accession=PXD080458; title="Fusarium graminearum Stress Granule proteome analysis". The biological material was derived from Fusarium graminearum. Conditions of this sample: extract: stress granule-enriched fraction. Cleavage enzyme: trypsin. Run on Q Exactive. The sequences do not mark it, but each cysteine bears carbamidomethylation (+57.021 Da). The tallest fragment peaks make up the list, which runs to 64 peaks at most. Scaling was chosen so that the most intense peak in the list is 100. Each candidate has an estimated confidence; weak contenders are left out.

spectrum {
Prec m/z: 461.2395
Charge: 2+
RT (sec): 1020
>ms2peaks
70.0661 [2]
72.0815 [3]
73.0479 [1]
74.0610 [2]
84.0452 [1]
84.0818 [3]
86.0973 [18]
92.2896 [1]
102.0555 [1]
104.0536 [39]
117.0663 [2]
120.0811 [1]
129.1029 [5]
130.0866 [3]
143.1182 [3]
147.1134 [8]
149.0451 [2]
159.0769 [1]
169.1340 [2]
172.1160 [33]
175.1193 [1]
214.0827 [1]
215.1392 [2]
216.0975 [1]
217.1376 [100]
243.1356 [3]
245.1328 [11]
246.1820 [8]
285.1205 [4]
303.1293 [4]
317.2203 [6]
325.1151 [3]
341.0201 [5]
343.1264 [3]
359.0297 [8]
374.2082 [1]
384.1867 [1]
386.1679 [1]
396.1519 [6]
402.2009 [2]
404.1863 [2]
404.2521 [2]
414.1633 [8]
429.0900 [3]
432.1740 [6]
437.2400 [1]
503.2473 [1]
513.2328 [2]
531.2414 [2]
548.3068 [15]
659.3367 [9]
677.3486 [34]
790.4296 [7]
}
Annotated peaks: a2 = 217.1376, immonium M = 104.0536, y7 = 677.3486, immonium L/I = 86.0973, y6 = 548.3068, b2 = 245.1328, y7-18 = 659.3367, y1 = 147.1134, y2 = 246.1820, y8 = 790.4296, y3 = 317.2203, y1-18 = 129.1029, internal-SGSA = 303.1293, y1-17 = 130.0866, immonium K-17 = 84.0818, immonium V = 72.0815, internal-IE = 243.1356, y4 = 404.2521, internal-IE-28 = 215.1392, internal-SA = 159.0769, immonium E = 102.0555, internal-GSA = 216.0975, immonium E-18 = 84.0452
Potential peptides:
#1 MIESGSAVK 99%
Calculated monoisotopic mass: 920.4637 Da | Precursor error: +0.8 ppm | Residues whose order the peaks leave open: S4-G5